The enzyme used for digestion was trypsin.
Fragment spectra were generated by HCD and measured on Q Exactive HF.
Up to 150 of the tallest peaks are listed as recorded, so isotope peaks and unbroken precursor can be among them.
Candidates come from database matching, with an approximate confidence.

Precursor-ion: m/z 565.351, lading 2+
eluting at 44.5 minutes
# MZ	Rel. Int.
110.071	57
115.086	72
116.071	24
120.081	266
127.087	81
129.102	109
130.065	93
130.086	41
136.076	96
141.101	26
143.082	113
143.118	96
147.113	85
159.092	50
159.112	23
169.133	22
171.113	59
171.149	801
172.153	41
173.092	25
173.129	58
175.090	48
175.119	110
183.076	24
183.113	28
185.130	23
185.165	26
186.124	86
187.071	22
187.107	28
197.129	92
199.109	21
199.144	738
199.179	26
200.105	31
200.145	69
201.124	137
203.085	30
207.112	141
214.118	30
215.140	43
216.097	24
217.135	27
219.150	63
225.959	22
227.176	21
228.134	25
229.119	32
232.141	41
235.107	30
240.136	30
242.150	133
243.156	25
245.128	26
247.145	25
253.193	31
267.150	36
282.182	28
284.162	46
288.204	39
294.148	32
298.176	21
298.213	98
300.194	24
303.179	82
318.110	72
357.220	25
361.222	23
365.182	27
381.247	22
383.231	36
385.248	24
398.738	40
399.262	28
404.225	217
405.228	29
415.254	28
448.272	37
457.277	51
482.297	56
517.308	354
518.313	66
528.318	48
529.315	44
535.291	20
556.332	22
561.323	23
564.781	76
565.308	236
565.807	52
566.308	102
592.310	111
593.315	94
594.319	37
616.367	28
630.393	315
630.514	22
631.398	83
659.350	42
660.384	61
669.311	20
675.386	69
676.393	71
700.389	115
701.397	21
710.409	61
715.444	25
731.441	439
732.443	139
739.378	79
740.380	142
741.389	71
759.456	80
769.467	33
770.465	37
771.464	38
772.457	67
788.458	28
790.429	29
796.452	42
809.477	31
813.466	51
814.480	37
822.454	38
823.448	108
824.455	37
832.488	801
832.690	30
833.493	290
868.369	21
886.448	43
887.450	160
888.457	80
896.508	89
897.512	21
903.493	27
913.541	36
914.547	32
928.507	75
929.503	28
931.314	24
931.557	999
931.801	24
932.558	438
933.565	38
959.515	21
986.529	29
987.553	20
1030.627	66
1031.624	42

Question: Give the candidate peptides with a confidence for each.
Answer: VVVTTLLTAGR
Confidence in the match: 99%

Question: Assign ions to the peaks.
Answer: y1+ = 175.119; y2+ = 232.141; y3+ = 303.179; y4+ = 404.225; y5+ = 517.308; y6+ = 630.393; y7+ = 731.441; y8+ = 832.488; y9+ = 931.557; y10+ = 1030.627; b2+ = 199.144; b3+ = 298.213; b4+ = 399.262; y7-H2O++ = 357.220; y8-H2O+ = 814.480; y9-H2O+ = 913.541; y9-H2O++ = 457.277; b4-H2O+ = 381.247; b5-H2O+ = 482.297; a2+ = 171.149; internal-TA = 173.092; internal-VT-CO = 173.129; internal-VT-H2O = 183.113; internal-TL-H2O = 197.129; internal-LL-CO = 199.179; internal-VT = 201.124; internal-TL = 215.140; internal-LL = 227.176; internal-VVT-H2O = 282.182; internal-VVT = 300.194; internal-VTTL = 415.254; a2+ isotope = 172.153; b2+ isotope = 200.145; y4+ isotope = 405.228; y5+ isotope = 518.313; y6+ isotope = 631.398; y7+ isotope = 732.443; y8+ isotope = 833.493; y9-H2O+ isotope = 914.547; y9+ isotope = 932.558; y9+ 2nd isotope = 933.565; y10+ isotope = 1031.624
Probable second peptide in the scan: AAVFFGGLAM[Oxidation]K, charge 2, m/z 564.30; its peaks: b2+ = 143.082; y1+ = 147.113; b3+ = 242.150; y2+ = 294.148; y5+ = 535.291; y6+ = 592.310; y7+ = 739.378; y8+ = 886.448